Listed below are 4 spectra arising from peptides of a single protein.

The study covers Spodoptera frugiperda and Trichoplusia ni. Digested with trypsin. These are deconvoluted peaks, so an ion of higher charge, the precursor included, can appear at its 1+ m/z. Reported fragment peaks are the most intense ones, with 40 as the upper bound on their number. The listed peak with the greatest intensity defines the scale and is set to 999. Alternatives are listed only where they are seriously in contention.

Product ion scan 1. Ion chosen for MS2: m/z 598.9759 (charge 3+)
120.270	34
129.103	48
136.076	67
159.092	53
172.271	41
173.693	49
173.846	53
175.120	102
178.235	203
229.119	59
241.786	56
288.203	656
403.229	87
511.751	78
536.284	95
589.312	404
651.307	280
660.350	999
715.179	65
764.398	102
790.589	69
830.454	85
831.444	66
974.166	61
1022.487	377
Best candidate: VADHIDISNGLAWDLR, 99%
Fragment annotation:
mz,ion
660.350,y5
288.203,y2
589.312,y4
1022.487,b10
651.307,b6
175.120,y1
764.398,b7
536.284,b5
403.229,y3
830.454,y7
511.751,b10(2+)
229.119,internal-ID
159.092,W immonium

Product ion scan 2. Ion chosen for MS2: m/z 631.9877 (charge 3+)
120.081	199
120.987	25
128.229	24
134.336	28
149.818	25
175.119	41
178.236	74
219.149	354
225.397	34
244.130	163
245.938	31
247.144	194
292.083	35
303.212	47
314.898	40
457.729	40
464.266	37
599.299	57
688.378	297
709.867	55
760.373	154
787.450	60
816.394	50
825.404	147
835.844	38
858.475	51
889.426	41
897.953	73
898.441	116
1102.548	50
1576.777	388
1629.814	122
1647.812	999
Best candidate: VFAGTMGKEDAVGNVDRK, 99%
Fragment annotation:
mz,ion
1647.812,y16
1576.777,y15
219.149,a2
688.378,y6
120.081,F immonium
247.144,b2
760.373,y14(2+)
1629.814,y16-18
897.953,y17(2+)
787.450,y7
709.867,y13(2+)
858.475,y8
1102.548,y10
303.212,y2
889.426,y17-17(2+)

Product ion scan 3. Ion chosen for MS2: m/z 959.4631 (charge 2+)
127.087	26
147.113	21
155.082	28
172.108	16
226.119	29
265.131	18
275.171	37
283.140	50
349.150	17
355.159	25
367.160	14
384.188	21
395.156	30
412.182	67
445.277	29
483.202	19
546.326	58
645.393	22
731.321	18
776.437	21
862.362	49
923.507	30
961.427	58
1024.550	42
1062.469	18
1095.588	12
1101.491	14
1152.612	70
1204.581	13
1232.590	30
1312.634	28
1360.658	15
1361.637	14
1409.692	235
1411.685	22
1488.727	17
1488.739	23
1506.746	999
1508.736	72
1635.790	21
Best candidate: GPQEPPC[Carbamidomethyl]GATFMVTGLGAK, 99%
Fragment annotation:
mz,ion
1506.746,y15
1409.692,y14
1152.612,y12
412.182,b4
546.326,y6
283.140,b3
1024.550,y10
275.171,y3
395.156,b4-17
923.507,y9
445.277,y5
226.119,internal-PQ
155.082,b2
1312.634,y13
127.087,a2
355.159,internal-PQE
1488.739,y15-18
645.393,y7
776.437,y8
384.188,a4
1635.790,y16
147.113,y1
483.202,internal-PPC[Carbamidomethyl]GA
265.131,b3-18
1095.588,y11

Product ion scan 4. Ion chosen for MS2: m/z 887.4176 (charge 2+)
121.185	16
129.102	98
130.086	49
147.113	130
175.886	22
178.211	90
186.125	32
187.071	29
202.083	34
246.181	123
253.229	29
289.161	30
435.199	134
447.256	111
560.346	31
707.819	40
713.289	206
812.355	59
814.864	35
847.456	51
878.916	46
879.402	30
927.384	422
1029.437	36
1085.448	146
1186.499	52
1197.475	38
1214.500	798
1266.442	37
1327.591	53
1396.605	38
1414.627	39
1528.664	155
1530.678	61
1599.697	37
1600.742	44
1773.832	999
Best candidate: RYDYDVDTGEISNVK, 99%
Fragment annotation:
mz,ion
1773.832,prec
1214.500,b10
927.384,b7
713.289,b5
1528.664,b13
1085.448,b9
435.199,b3
147.113,y1
246.181,y2
447.256,y4
129.102,y1-18
812.355,b6
1327.591,b11
1186.499,a10
847.456,y8
130.086,y1-17
878.916,prec-17(2+)
707.819,b12(2+)
1414.627,b12
1396.605,b12-18
1197.475,b10-17
1599.697,y14-18
202.083,internal-SN
560.346,y5
187.071,internal-GE

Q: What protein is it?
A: Regucalcin (LOC113500261, A0A7E5W7X7, Trichoplusia ni).

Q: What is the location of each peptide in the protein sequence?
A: VFAGTMGKEDAVGNVDRK (141-158), VADHIDISNGLAWDLR (173-188), RYDYDVDTGEISNVK (204-218), GPQEPPCGATFMVTGLGAK (298-316).

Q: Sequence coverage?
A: 68 of 325 residues; coverage 21%.